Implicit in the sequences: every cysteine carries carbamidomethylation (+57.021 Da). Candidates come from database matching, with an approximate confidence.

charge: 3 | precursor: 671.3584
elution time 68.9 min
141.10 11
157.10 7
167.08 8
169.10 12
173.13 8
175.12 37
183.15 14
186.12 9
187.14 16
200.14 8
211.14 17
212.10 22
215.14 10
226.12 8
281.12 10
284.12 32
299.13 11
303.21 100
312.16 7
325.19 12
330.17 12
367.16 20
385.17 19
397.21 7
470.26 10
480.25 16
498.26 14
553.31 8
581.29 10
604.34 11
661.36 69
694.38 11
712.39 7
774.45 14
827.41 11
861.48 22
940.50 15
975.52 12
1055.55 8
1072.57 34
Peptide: LPADTITLDPNSIGSVDKR [98%]
Theoretical neutral mass: 2011.0586 Da; Intensity explained: 84%; Bonds covered: 12 of 18; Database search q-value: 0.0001; From protein: U3 small nucleolar RNA-associated protein 7 (UTP7, P40055); Residues: 437-455; Species: Saccharomyces cerevisiae; Residues the ladder does not order: L1-P2, A3-D4, I6-T7, L8-D9, S15-D17
Interpreted peaks:
  175.12 y(1)
  303.21 y(2)
  604.34 y(5)
  661.36 y(6)
  774.45 y(7)
  861.48 y(8)
  975.52 y(9)
  1072.57 y(10)
  211.14 b(2)
  397.21 b(4)
  498.26 b(5)
  712.39 b(7)
  940.50 b(9)
  1055.55 y(10)-NH3
  480.25 b(5)-H2O
  694.38 b(7)-H2O
  183.15 a(2)
  470.26 a(5)
  141.10 PA-CO internal
  169.10 PA internal
  187.14 TI-CO internal
  212.10 PN internal
  215.14 TI internal
  281.12 PNS-H2O internal
  284.12 PAD internal
  299.13 PNS internal
  312.16 DTI-H2O internal
  330.17 DTI internal
  385.17 PADT internal

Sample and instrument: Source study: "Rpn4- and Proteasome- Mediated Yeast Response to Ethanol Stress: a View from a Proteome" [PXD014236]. Sampled organism(s): Saccharomyces cerevisiae. Conditions of this sample: medium: YPD. Protease used: trypsin. Note that the instrument was Q Exactive HF.